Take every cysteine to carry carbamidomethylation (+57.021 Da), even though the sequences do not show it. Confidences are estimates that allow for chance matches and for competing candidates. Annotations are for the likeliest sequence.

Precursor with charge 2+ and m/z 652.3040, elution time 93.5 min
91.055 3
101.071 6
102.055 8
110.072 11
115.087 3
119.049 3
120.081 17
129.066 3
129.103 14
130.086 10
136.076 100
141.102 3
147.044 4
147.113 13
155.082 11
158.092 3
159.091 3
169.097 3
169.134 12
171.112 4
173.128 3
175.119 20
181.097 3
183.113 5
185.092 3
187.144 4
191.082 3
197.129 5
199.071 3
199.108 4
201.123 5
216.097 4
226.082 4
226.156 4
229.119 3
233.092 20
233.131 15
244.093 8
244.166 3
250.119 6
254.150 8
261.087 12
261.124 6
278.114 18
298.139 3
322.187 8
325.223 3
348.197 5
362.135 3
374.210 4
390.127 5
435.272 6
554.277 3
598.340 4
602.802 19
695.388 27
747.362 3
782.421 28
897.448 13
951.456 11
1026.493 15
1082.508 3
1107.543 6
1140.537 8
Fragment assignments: 175.119 -> y1 +R, 322.187 -> y2 +F, 435.272 -> y3 +L, 598.340 -> y4 +Y, 695.388 -> y5 +P, 348.197 -> y5^2+, 782.421 -> y6 +S, 897.448 -> y7 +D, 1026.493 -> y8 +E, 1140.537 -> y9 +N, 278.114 -> b2 +YN, 158.092 -> y1-NH3, 261.087 -> b2-NH3, 390.127 -> b3-NH3, 250.119 -> a2, 185.092 -> internal SP, 216.097 -> internal NE-CO, 226.082 -> internal NE-H2O, 233.131 -> internal PY-CO, 244.093 -> internal NE, 261.124 -> internal PY, 374.210 -> internal PYL, 102.055 -> imm(E), 120.081 -> imm(F), 136.076 -> imm(Y)
Best candidate: YNEDSPYLFR (0.99)
Mods: none
Monoisotopic mass: 1302.5881 Da
Precursor error: +4.1 ppm
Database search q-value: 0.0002
Organism: Caenorhabditis elegans
Precursor neutral mass: 1302.593 Da
Order taken from the database: none

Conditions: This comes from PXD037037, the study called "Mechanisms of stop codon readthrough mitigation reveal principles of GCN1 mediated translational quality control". The study covers Caenorhabditis elegans and Homo sapiens. Digestion protease: trypsin. Recorded with HCD fragmentation (instrument: Q Exactive HF).